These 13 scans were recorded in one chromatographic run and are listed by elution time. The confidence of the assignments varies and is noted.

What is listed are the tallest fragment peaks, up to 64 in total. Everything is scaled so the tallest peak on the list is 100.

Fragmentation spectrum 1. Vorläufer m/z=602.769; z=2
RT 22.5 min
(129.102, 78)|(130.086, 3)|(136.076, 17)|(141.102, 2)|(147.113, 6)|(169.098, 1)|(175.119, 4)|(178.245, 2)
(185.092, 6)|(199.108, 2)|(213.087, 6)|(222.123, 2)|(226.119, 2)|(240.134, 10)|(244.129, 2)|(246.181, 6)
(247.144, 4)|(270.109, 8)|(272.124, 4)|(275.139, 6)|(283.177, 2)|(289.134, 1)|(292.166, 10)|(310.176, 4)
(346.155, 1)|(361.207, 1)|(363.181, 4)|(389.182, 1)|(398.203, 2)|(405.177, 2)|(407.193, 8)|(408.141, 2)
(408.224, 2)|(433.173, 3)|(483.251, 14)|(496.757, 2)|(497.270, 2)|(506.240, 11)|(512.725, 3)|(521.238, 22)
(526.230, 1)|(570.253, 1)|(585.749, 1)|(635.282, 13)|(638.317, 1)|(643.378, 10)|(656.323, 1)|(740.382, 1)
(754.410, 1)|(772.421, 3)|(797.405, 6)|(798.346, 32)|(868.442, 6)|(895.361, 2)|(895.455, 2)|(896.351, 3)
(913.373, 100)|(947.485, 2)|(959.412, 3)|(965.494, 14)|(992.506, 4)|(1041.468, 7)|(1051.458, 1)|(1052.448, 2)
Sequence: YKDYEE(me)GMR
Assignment confidence: 0.90
Monoisotopic mass: 1203.5230 Da | Measured neutral mass: 1203.523 Da
Ions assigned: [(913.373, "y7"), (798.346, "y6"), (521.238, "y8^2"), (136.076, "Imm-Y"), (635.282, "y5"), (506.240, "y4"), (292.166, "b2"), (407.193, "b3"), (1041.468, "y8"), (275.139, "b2-17"), (175.119, "y1"), (363.181, "y3"), (512.725, "y8-17^2"), (896.351, "y7-17"), (895.361, "y7-18"), (244.129, "internal KD"), (408.141, "internal DYE"), (389.182, "b3-18"), (570.253, "b4"), (289.134, "y2-17"), (346.155, "y3-17")]

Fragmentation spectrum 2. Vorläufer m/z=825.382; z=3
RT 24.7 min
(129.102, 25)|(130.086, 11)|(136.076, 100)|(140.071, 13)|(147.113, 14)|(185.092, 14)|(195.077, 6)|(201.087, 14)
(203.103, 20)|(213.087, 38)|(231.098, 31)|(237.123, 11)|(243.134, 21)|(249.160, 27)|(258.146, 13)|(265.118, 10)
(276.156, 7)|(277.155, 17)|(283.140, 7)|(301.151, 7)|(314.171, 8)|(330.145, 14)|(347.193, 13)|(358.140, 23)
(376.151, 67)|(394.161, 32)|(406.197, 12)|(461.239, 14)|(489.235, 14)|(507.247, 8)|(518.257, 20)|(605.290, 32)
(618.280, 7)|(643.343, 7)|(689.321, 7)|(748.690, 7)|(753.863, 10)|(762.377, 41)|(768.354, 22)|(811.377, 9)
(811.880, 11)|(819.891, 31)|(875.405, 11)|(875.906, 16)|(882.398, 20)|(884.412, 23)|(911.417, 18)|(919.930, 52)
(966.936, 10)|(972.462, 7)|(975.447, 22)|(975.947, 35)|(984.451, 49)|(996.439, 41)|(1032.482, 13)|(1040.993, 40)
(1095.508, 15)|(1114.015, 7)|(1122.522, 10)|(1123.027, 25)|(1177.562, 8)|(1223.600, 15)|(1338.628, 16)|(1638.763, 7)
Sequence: ETYLEAENGK(fo)DKVSNYSGNAEK
Assignment confidence: 0.45
Close rivals: ETYLEAENGKDK(fo)VSNYSGNAEK [0.30]; ETYLEAENGKDKVS(fo)NYSGNAEK [0.10]
Too few site-determining ions to place the modification firmly.
Measured neutral mass: 2473.124 Da
Ions assigned, assuming the first: [(136.076, "Imm-Y"), (376.151, "b3-18"), (919.930, "y17^2"), (984.451, "y18^2"), (1040.993, "y19^2"), (213.087, "b2-18"), (975.947, "y18-17^2"), (394.161, "b3"), (605.290, "y6"), (819.891, "y15^2"), (231.098, "b2"), (249.160, "internal YL-28"), (1123.027, "y20^2 isotope"), (129.102, "y1-18"), (884.412, "y16^2"), (768.354, "y7"), (975.447, "y18-18^2"), (243.134, "internal LE"), (882.398, "y8"), (518.257, "y5"), (203.103, "a2"), (911.417, "y17-17^2"), (277.155, "internal YL"), (875.906, "y16-17^2"), (147.113, "y1"), (489.235, "b4-18"), (201.087, "internal EA"), (461.239, "y4"), (347.193, "y3"), (1032.482, "y19-17^2"), (258.146, "y2-18"), (406.197, "internal YLE"), (811.880, "y15-17^2 isotope"), (130.086, "y1-17"), (875.405, "y16-18^2"), (237.123, "internal TY-28"), (753.863, "y14-18^2"), (1122.522, "y20^2"), (265.118, "internal TY"), (811.377, "y15-17^2"), (314.171, "internal LEA"), (507.247, "b4"), (689.321, "b6-18"), (301.151, "internal VSN"), (276.156, "y2"), (1638.763, "y15"), (618.280, "b5-18"), (1114.015, "y20-17^2"), (748.690, "y20^3"), (283.140, "internal VSN-18")]

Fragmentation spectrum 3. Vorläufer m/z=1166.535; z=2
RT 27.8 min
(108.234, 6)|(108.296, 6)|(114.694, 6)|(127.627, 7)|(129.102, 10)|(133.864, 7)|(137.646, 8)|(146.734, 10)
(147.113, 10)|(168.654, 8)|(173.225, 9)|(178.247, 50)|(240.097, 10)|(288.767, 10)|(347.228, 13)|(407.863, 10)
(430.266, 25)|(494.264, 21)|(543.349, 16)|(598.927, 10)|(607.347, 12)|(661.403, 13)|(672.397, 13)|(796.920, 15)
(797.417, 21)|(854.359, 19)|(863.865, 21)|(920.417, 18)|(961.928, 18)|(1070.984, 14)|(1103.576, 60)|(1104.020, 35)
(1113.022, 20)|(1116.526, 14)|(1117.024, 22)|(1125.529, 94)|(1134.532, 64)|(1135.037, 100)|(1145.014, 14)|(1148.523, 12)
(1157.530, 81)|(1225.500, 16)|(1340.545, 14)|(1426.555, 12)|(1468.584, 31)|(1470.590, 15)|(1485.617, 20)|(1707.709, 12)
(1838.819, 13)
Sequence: (ac)-TNSESDREYTNEKELM(ox)SLK
Assignment confidence: 0.35
Measured neutral mass: 2331.055 Da
Ions assigned: [(1135.037, "parent-64^2 isotope"), (1157.530, "parent-18^2"), (1134.532, "parent-64^2"), (1468.584, "b12"), (430.266, "y4-64"), (494.264, "y4"), (854.359, "b14-18^2"), (543.349, "y5-64"), (1225.500, "b10"), (347.228, "y3"), (1707.709, "b14-18"), (607.347, "y5"), (147.113, "y1"), (240.097, "b2-18"), (129.102, "y1-18")]

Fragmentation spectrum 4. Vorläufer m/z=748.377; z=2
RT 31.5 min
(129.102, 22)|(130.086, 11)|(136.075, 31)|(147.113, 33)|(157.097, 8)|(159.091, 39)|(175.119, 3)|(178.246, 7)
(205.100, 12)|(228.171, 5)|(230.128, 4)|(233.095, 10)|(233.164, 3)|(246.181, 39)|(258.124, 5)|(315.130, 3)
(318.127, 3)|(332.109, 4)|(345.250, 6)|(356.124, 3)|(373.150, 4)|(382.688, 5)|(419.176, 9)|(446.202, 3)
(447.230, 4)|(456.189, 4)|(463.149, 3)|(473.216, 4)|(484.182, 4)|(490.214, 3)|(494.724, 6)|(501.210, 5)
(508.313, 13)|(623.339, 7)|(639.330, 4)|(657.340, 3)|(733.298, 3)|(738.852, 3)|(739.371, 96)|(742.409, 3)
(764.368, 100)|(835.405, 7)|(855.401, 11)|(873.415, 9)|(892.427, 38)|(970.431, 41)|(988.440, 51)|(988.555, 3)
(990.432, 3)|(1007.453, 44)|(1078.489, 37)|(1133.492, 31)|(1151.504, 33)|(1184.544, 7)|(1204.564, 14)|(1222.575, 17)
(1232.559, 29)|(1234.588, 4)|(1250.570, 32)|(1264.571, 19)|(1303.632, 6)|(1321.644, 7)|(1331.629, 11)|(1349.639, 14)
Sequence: (ac)-IRDVMTDDYVVK
Assignment confidence: 0.55
Measured neutral mass: 1494.739 Da
Ions assigned: [(739.371, "parent-18^2"), (988.440, "b8"), (970.431, "b8-18"), (246.181, "y2"), (1151.504, "b9"), (147.113, "y1"), (1250.570, "b10"), (136.075, "Imm-Y"), (1133.492, "b9-18"), (1232.559, "b10-18"), (129.102, "y1-18"), (1222.575, "a10"), (1349.639, "b11"), (508.313, "y4"), (205.100, "internal MT-28"), (130.086, "y1-17"), (1331.629, "b11-18"), (855.401, "b7-18"), (233.095, "internal MT"), (873.415, "b7"), (1184.544, "y10"), (623.339, "y5"), (1321.644, "a11"), (345.250, "y3"), (494.724, "b8^2"), (228.171, "y2-18"), (332.109, "internal TDD"), (639.330, "b5-18"), (657.340, "b5"), (463.149, "internal MTDD")]

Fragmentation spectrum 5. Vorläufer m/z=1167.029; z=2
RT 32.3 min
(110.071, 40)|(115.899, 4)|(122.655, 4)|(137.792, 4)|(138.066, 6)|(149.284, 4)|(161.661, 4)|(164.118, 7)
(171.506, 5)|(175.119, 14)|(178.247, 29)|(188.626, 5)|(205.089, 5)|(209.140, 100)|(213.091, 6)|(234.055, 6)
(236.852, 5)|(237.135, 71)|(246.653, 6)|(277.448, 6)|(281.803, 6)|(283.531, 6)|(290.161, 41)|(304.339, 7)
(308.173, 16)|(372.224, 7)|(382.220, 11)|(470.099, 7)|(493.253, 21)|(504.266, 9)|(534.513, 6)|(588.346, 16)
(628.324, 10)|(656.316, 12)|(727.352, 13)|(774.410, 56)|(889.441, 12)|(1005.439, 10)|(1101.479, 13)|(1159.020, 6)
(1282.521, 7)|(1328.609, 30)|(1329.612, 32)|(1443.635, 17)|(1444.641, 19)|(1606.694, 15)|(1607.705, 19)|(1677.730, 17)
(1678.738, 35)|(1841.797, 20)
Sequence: HVAGQYAYDNLD(-h2o)DDGEAQTLR
Assignment confidence: 0.45
Close rivals: HVAGQYAYDNLDD(-h2o)DGEAQTLR [0.45]
Too few site-determining ions to place the modification firmly.
Measured neutral mass: 2332.043 Da
Ions assigned, assuming the first: [(209.140, "a2"), (237.135, "b2"), (774.410, "y7"), (290.161, "b3-18"), (110.071, "Imm-H"), (1329.612, "y12 isotope"), (1328.609, "y12"), (493.253, "b5"), (1607.705, "y14 isotope"), (1444.641, "y13 isotope"), (1677.730, "y15"), (1443.635, "y13"), (308.173, "b3"), (588.346, "y5"), (1606.694, "y14"), (175.119, "y1"), (1101.479, "y10"), (727.352, "b7"), (656.316, "b6"), (889.441, "y8"), (628.324, "a6"), (1005.439, "b9"), (372.224, "y3-17")]

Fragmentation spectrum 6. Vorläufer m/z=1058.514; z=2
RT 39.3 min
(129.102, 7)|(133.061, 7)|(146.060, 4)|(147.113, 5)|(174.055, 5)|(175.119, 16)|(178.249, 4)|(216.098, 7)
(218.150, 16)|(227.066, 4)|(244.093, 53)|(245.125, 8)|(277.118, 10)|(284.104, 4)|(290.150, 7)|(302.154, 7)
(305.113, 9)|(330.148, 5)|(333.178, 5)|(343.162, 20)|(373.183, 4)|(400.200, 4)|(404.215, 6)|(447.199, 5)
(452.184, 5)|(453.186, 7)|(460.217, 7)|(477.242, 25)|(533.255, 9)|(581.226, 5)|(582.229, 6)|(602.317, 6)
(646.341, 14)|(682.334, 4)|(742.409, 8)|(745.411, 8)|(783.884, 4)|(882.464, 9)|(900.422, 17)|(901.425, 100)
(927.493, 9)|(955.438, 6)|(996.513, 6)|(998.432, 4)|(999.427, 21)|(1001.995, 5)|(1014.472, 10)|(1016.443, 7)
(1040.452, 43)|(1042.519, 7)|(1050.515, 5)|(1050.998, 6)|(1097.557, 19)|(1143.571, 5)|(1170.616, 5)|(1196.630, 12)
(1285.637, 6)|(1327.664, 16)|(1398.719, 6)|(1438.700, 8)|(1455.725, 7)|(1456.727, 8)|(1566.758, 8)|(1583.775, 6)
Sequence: DQVW(kyn)QQMVTNHVLEADAK
Assignment confidence: 0.90
Monoisotopic mass: 2115.0055 Da | Measured neutral mass: 2115.013 Da
Ions assigned: [(244.093, "b2"), (343.162, "b3"), (1097.557, "y10"), (218.150, "y2"), (1327.664, "y12"), (646.341, "y6"), (1196.630, "y11"), (533.255, "y5"), (882.464, "y8"), (1438.700, "y13-17"), (1456.727, "y13 isotope"), (745.411, "y7"), (129.102, "y1-18"), (216.098, "a2"), (1455.725, "y13"), (1583.775, "b13"), (404.215, "y4"), (996.513, "y9"), (147.113, "y1"), (333.178, "y3"), (447.199, "internal W(kyn)QQ"), (227.066, "b2-17")]

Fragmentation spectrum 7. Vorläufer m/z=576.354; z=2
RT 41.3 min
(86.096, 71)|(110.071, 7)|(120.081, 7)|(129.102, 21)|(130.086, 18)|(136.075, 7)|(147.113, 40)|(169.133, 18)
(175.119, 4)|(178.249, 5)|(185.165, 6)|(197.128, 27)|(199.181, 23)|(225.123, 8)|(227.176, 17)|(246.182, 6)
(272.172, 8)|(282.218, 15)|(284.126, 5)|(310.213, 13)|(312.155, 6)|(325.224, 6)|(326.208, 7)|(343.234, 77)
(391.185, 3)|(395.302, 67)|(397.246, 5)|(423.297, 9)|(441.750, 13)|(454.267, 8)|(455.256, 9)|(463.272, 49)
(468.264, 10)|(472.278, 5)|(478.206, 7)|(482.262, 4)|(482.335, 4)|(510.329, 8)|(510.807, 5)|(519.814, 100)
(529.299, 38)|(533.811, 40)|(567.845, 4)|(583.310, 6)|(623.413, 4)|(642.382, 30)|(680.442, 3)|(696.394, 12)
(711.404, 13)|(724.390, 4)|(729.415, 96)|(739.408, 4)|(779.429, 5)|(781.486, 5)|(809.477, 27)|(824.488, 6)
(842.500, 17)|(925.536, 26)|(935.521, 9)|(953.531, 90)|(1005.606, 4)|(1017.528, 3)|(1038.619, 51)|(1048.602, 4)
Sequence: ILT(-h2o)LSLGEPVK
Assignment confidence: 0.90
Monoisotopic mass: 1150.6962 Da | Measured neutral mass: 1150.693 Da
Ions assigned: [(519.814, "y10^2"), (729.415, "y7"), (343.234, "y3"), (86.096, "Imm-L/I"), (395.302, "a4"), (1038.619, "y10"), (463.272, "y9^2"), (147.113, "y1"), (529.299, "y5"), (642.382, "y6"), (809.477, "b8"), (197.128, "internal LT(-h2o)"), (925.536, "y9"), (199.181, "a2"), (129.102, "y1-18"), (169.133, "internal LT(-h2o)-28"), (130.086, "y1-17"), (842.500, "y8"), (227.176, "b2"), (282.218, "a3"), (711.404, "y7-18"), (310.213, "b3"), (423.297, "b4"), (510.329, "b5"), (454.267, "y4-18"), (326.208, "y3-17"), (325.224, "y3-18"), (246.182, "y2"), (824.488, "y8-18"), (472.278, "y4"), (397.246, "internal LT(-h2o)LS"), (284.126, "internal GEP"), (781.486, "a8"), (510.807, "y10-18^2"), (567.845, "parent-17^2"), (1005.606, "b10"), (623.413, "b6"), (482.335, "a5")]

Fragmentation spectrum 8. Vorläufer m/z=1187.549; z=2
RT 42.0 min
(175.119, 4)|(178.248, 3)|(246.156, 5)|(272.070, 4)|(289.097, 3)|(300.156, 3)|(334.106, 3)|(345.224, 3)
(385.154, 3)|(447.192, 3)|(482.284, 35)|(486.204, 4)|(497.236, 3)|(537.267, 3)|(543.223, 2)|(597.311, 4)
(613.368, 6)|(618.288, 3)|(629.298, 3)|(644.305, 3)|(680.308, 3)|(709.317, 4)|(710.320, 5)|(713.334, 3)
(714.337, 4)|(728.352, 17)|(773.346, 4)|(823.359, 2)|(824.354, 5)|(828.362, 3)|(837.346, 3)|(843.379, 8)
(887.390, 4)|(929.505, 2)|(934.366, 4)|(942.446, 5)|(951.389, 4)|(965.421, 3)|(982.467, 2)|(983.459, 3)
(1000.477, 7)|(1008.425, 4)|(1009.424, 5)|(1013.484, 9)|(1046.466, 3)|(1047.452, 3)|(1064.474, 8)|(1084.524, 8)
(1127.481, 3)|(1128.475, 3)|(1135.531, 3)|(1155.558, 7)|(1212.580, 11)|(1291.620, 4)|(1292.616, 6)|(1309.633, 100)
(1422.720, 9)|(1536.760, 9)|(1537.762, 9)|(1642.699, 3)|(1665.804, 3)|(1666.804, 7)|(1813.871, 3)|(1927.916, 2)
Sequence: LGEM(ox)GGFENLPGAAAVDMDHVAR isolated at M+1
Assignment confidence: 0.99
Monoisotopic mass: 2372.0889 Da | Measured neutral mass: 2373.083 Da (M+1 peak)
Ions assigned: [(1309.633, "y13"), (482.284, "y4"), (728.352, "y6"), (1212.580, "y12"), (1537.762, "y15 isotope"), (1013.484, "y9"), (1422.720, "y14"), (1536.760, "y15"), (1064.474, "b10"), (1084.524, "y10"), (843.379, "y7"), (1000.477, "b10-64"), (1155.558, "y11"), (1666.804, "y16 isotope"), (1292.616, "y13-17"), (942.446, "y8"), (246.156, "y2"), (951.389, "b9"), (175.119, "y1"), (773.346, "b8-64"), (597.311, "y5"), (887.390, "b9-64"), (1291.620, "y13-18"), (934.366, "b9-17"), (486.204, "b5-18"), (1665.804, "y16"), (497.236, "b6-64"), (300.156, "b3"), (447.192, "b4"), (837.346, "b8"), (1047.452, "b10-17"), (334.106, "internal GEM(ox)"), (644.305, "b7-64"), (345.224, "y3"), (1046.466, "b10-18"), (543.223, "b6-18")]

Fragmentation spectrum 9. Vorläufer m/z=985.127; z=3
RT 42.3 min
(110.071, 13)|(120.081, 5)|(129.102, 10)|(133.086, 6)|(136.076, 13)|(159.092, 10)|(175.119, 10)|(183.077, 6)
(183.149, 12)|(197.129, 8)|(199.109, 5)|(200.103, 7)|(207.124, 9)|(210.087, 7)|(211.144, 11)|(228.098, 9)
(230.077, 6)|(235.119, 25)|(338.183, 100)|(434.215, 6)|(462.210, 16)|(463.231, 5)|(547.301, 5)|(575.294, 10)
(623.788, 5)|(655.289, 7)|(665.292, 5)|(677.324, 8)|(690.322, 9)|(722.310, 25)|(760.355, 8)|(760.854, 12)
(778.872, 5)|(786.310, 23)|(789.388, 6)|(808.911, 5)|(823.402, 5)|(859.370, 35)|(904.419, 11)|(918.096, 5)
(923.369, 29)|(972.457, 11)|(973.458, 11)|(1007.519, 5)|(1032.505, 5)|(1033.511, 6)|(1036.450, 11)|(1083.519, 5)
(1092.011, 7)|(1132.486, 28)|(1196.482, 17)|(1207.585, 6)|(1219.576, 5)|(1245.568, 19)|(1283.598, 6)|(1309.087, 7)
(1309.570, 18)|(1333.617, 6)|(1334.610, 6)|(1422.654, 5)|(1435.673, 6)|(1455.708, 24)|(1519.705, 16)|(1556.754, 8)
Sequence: (+26)-NSPHLDVDKWDTPILC(cam)IHGEM(ox)DYR
Assignment confidence: 0.85
Monoisotopic mass: 2952.3535 Da | Measured neutral mass: 2952.359 Da
Ions assigned: [(338.183, "y2"), (859.370, "y7-64"), (923.369, "y7"), (1132.486, "y9-64"), (235.119, "internal PH"), (722.310, "y6-64"), (1455.708, "y12-64"), (786.310, "y6"), (1245.568, "y10-64"), (1309.570, "y10"), (1196.482, "y9"), (1519.705, "y12"), (462.210, "b4"), (136.076, "Imm-Y"), (110.071, "Imm-H"), (760.854, "y12^2 isotope"), (183.149, "internal PI-28"), (904.419, "b8"), (973.458, "y8-64 isotope"), (211.144, "internal PI"), (972.457, "y8-64"), (1036.450, "y8"), (575.294, "b5"), (159.092, "Imm-W"), (175.119, "y1"), (690.322, "b6"), (207.124, "internal PH-28"), (228.098, "b2"), (1556.754, "y13-64"), (677.324, "internal PHLDVD"), (760.355, "y12^2"), (200.103, "a2"), (210.087, "b2-18"), (655.289, "y10^2"), (789.388, "b7"), (1334.610, "b11 isotope"), (434.215, "a4"), (1333.617, "b11"), (1033.511, "b9 isotope"), (1032.505, "b9"), (665.292, "y5-64"), (199.109, "internal TP"), (1422.654, "y11"), (463.231, "internal PHLD"), (547.301, "a5")]

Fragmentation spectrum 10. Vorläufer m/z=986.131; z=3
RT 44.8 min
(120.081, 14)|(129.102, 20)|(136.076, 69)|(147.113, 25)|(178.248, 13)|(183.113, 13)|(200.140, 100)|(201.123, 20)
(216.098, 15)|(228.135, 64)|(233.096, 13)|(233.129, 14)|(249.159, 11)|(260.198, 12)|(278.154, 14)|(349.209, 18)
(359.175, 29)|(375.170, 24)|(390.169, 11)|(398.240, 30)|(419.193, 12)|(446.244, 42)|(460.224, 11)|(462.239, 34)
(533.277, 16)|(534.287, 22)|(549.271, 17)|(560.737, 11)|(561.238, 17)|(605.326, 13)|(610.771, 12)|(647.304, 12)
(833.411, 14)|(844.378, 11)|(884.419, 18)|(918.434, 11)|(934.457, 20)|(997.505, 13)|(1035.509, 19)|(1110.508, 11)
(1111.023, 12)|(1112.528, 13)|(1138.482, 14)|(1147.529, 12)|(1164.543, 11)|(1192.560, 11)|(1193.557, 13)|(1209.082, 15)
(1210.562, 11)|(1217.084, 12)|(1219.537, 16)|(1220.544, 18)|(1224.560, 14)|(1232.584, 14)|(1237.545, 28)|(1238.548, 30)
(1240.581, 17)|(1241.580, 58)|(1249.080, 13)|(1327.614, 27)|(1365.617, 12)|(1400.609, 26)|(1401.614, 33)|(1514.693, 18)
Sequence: NLMTP(ox)YGTLNN(deam)HTQLEDLSTYSPAMK
Assignment confidence: 0.90
Close rivals: NLM(ox)TPYGTLNN(deam)HTQLEDLSTYSPAMK [0.05]
Too few site-determining ions to place the modification firmly.
Monoisotopic mass: 2955.3630 Da | Measured neutral mass: 2955.371 Da
Ions assigned, assuming the first: [(200.140, "a2"), (136.076, "Imm-Y"), (228.135, "b2"), (1241.580, "y11"), (446.244, "y4"), (359.175, "b3"), (147.113, "y1"), (201.123, "internal LS"), (129.102, "y1-18"), (884.419, "y8"), (1220.544, "b11-17 isotope"), (1240.581, "y22-17^2"), (1219.537, "b11-17"), (533.277, "y5"), (1224.560, "y11-17"), (278.154, "y2"), (233.096, "internal MT"), (1112.528, "y10"), (183.113, "internal LS-18"), (1249.080, "y22^2"), (997.505, "y9"), (1111.023, "y20^2"), (419.193, "internal YSPA"), (460.224, "b4"), (1192.560, "y21^2"), (918.434, "y16^2")]

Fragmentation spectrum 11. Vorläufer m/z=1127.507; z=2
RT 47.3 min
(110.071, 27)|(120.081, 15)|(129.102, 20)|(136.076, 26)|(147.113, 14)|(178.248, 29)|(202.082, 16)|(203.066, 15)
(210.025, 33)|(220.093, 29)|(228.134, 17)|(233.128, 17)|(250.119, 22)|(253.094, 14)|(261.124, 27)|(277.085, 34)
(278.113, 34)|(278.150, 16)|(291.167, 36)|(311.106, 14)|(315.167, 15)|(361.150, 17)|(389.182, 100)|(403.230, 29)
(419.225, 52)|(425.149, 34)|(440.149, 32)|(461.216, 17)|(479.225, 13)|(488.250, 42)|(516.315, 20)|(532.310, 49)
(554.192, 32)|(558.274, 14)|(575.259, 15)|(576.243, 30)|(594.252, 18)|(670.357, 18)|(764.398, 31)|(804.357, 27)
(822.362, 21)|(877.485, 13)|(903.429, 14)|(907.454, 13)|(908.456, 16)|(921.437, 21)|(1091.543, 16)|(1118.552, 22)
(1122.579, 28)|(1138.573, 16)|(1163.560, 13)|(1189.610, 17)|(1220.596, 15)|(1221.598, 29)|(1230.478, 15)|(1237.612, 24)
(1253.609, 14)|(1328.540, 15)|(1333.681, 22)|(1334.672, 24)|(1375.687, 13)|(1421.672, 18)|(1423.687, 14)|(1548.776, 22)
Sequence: NYM(ox)EYIWDGSTLTMLGAGSK isolated at M+1
Assignment confidence: 0.90
Monoisotopic mass: 2252.0130 Da | Measured neutral mass: 2252.999 Da (M+1 peak)
Ions assigned: [(419.225, "y5"), (532.310, "y6"), (291.167, "y3"), (278.113, "b2"), (425.149, "b3"), (554.192, "b4"), (440.149, "internal YM(ox)E"), (764.398, "y8"), (1122.579, "y12"), (136.076, "Imm-Y"), (1237.612, "y13"), (250.119, "a2"), (129.102, "y1-18"), (361.150, "b3-64"), (147.113, "y1"), (1423.687, "y14"), (877.485, "y9")]

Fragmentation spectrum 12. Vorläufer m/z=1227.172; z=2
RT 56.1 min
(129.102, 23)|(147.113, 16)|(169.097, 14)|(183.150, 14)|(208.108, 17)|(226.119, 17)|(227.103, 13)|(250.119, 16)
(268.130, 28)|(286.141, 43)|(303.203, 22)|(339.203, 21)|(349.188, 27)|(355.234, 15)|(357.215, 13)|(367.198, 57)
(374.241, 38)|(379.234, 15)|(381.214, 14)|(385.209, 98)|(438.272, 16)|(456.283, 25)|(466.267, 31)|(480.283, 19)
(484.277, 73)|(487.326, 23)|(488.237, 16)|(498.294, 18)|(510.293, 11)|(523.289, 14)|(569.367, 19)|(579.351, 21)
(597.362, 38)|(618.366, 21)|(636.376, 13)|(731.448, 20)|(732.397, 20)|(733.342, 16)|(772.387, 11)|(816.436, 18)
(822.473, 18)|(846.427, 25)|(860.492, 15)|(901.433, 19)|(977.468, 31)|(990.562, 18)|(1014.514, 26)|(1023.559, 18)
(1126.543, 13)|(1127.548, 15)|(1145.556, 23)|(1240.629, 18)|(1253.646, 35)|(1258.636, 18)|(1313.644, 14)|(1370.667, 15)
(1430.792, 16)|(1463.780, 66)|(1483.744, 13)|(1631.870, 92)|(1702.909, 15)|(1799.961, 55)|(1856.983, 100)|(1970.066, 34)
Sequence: (ac)-DKVVIGPAPAPITEYELMIAGVK
Assignment confidence: 0.85
Monoisotopic mass: 2452.3287 Da | Measured neutral mass: 2452.329 Da
Ions assigned: [(1856.983, "y18"), (385.209, "b3"), (1631.870, "y15"), (484.277, "b4"), (1463.780, "y13"), (367.198, "b3-18"), (1799.961, "y17"), (286.141, "b2"), (374.241, "y4"), (597.362, "b5"), (1253.646, "y11"), (1970.066, "y19"), (466.267, "b4-18"), (268.130, "b2-18"), (456.283, "a4"), (487.326, "y5"), (129.102, "y1-18"), (303.203, "y3"), (579.351, "b5-18"), (618.366, "y6"), (339.203, "internal IGPA"), (732.397, "y13^2"), (731.448, "y7"), (569.367, "a5"), (480.283, "internal PAPIT"), (816.436, "y15^2"), (822.473, "b8"), (1023.559, "y9"), (990.562, "b10"), (226.119, "internal GPA"), (147.113, "y1"), (733.342, "internal PITEYE"), (1430.792, "b14"), (860.492, "y8"), (1702.909, "y16"), (379.234, "internal PAPI"), (169.097, "internal PA"), (636.376, "b6-18"), (357.215, "a3")]

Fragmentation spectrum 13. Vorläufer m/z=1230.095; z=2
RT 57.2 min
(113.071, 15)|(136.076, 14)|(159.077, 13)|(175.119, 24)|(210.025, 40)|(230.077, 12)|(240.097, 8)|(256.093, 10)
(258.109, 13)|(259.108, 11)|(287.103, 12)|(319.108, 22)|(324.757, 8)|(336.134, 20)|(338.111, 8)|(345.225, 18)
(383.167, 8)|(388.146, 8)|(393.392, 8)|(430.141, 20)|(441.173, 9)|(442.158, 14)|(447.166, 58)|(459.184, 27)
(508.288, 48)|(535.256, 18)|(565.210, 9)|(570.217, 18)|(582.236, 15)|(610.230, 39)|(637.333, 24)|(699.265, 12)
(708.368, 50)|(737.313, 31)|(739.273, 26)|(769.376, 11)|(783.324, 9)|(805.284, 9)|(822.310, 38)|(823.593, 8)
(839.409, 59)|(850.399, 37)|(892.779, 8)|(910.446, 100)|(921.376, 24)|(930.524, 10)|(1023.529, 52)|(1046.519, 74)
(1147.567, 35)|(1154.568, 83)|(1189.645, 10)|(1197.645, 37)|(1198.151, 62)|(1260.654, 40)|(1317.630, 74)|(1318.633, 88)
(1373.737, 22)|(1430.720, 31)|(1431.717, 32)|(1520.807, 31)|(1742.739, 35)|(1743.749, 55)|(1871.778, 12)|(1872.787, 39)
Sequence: (cam)-M(ox)NQYETVFILTPVLSDEQMK
Assignment confidence: 0.75
Measured neutral mass: 2458.175 Da
Ions assigned: [(1046.519, "y9"), (447.166, "b3"), (1260.654, "y11"), (610.230, "b4"), (822.310, "b6-18"), (850.399, "y7"), (1147.567, "y10"), (1520.807, "y13"), (737.313, "y6"), (739.273, "b5"), (921.376, "b7-18"), (1373.737, "y12"), (319.108, "b2"), (430.141, "b3-17"), (535.256, "y4"), (582.236, "a4"), (136.076, "Imm-Y"), (383.167, "b3-64")]

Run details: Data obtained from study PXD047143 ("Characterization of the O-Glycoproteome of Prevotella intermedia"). Organism: Prevotella intermedia ATCC 25611 = DSM 20706. Sample details: strain: ATCC 25611. The proteins were cleaved with trypsin. The mass spectrometer was Orbitrap Fusion Lumos.